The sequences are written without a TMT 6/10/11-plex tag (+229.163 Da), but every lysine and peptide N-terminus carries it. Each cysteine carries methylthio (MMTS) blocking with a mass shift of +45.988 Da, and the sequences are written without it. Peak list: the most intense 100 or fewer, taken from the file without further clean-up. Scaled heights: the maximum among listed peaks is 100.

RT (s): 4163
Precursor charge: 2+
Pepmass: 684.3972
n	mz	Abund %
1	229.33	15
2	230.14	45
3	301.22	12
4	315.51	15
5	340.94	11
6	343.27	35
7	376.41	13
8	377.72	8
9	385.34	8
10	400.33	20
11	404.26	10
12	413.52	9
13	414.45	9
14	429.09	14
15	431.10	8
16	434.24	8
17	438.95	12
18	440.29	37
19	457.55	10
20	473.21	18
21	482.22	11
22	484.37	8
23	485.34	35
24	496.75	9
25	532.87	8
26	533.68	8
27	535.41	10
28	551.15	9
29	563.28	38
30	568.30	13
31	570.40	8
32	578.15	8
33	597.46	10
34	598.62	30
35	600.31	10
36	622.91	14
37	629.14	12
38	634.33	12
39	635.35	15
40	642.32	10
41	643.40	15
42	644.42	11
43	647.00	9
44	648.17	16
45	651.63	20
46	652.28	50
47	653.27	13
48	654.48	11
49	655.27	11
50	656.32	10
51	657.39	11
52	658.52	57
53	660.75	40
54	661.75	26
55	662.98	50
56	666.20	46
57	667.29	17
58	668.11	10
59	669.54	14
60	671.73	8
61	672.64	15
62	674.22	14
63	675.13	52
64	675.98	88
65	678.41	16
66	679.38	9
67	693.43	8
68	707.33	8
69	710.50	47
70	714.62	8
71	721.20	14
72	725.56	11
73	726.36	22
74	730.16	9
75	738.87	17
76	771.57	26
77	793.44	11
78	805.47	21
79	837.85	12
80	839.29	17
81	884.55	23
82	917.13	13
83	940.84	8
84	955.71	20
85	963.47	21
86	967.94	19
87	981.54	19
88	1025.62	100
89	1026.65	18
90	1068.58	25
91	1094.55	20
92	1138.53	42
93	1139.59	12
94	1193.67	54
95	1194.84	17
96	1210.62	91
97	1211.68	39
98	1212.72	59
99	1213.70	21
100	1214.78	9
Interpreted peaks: {"658.52": "y6", "805.47": "y7", "1025.62": "y9", "343.27": "b1", "400.33": "b2", "563.28": "b3", "710.50": "b4", "981.54": "b7", "1094.55": "b8", "1193.67": "b9", "963.47": "b7-H2O", "535.41": "a3", "675.13": "prec-H2O++", "1026.65": "y9 iso1", "1194.84": "b9 iso1"}
Ranked matches:
#1 LGYFPSSIVR (very high, 99%)
Formula: C62[13C]4H103N14[15N]O16
Theoretical neutral mass: 1366.7812 Da
Precursor error: -1.0 ppm
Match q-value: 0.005
Protein match: Melanoma-derived growth regulatory protein (MIA, Q16674)
Residues: 100-109
Organism: Homo sapiens
Measured neutral mass: 1366.780 Da
Stretches of unproven order: P5-S7

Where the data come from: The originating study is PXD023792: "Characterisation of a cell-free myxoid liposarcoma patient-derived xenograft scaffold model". Sample organism: Homo sapiens. Decellularised scaffolds were homogenised, lysed in SDS/TEAB, reduced, alkylated (MMTS) and trypsin-digested by FASP, then TMT-labelled and analysed by LC-MS/MS on an Orbitrap Fusion. Sample conditions: material: decellularised tumour scaffold; clinical group: myxoid liposarcoma. Protease used: trypsin. Spectra from Orbitrap Fusion, fragmentation method CID. Low-resolution MS/MS; allow 0.5 m/z on fragment masses.